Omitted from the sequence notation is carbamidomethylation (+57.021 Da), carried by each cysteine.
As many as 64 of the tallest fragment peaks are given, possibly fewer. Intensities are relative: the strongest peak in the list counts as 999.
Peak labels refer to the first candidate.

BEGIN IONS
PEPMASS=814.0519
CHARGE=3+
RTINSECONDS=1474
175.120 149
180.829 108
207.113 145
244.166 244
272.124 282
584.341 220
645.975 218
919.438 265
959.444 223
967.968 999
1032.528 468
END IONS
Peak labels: 967.968 [y19++], 1032.528 [y10], 272.124 [b3], 919.438 [y18++], 244.166 [y2], 959.444 [y19-NH3++], 584.341 [y6]
Rank 1: EAAYAPPASGNQNHPGMYPVSGPK
Estimated probability: 0.90
Modified residues: none
Molecular formula: C107H158N30O34S
Theoretical neutral mass: 2439.1277 Da
Explained intensity: 81%
Bonds covered: 6 of 23
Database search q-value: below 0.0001
Neutral mass: 2439.134 Da
Order taken from the database: E1-A3, Y4-A5, P7-H14, P15-Y18, P19-G22, P23-K24

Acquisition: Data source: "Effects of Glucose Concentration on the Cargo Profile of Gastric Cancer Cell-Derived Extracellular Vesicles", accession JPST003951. The sample was obtained from Mus musculus. EVs isolated from conditioned media of GAN-KP cells; proteins analysed by LC-MS/MS on a Q Exactive and searched against SwissProt Mus musculus. Protein digestion was performed with trypsin. Note that the instrument was Q Exactive.